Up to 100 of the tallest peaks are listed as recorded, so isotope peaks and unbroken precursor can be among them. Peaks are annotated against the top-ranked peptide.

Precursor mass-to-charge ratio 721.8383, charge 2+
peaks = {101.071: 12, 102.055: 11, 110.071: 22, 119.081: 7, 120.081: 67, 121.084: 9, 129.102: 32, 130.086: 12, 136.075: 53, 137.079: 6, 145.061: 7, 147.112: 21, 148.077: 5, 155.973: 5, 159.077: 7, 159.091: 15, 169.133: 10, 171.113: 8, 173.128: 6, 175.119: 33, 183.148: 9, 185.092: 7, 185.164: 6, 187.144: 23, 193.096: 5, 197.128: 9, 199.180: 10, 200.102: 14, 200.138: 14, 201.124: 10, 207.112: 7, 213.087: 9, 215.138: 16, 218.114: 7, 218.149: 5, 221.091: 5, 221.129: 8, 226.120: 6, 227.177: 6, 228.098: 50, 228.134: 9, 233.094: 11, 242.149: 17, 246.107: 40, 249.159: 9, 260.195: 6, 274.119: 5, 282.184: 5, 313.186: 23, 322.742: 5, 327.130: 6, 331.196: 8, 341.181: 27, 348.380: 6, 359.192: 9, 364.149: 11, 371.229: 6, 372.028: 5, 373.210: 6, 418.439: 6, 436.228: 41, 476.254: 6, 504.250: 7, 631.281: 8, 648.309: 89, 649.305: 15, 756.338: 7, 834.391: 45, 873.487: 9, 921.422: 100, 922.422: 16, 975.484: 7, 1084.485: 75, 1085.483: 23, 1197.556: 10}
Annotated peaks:
- 120.081: immonium F
- 121.084: immonium F iso1
- 136.075: immonium Y
- 137.079: immonium Y iso1
- 145.061: b2
- 159.077: int(GT)
- 159.091: immonium W
- 175.119: y1
- 185.092: int(PD-CO)
- 187.144: int(TL-CO)
- 197.128: int(TL-H2O)
- 213.087: int(PD)
- 215.138: int(TL)
- 218.114: a3
- 228.098: b3-H2O
- 246.107: b3
- 274.119: int(SW)
- 327.130: int(PDN)
- 331.196: a4
- 341.181: b4-H2O
- 359.192: b4
- 436.228: y3
- 504.250: b5-H2O
- 631.281: y5-NH3
- 648.309: y5
- 834.391: y6
- 921.422: y7
- 922.422: y7 iso1
- 1084.485: y8
- 1085.483: y8 iso1
- 1197.556: y9
Putative peptide: SGTLYSWPDNFR
Estimated probability: 99%
Alternative assignments: none in contention
Calculated mass: 1441.6626 Da
Explained intensity: 66%
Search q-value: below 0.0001
Source protein: eEF-1B gamma (LOC103515599, A0A1S3DDF0)
Protein positions: 4-15
Observed mass: 1441.662 Da

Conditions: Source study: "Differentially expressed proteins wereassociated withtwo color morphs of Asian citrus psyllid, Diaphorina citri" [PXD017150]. Organism(s): Diaphorina citri. Proteins were subjected to digestion with trypsin. The spectra were recorded on Q Exactive.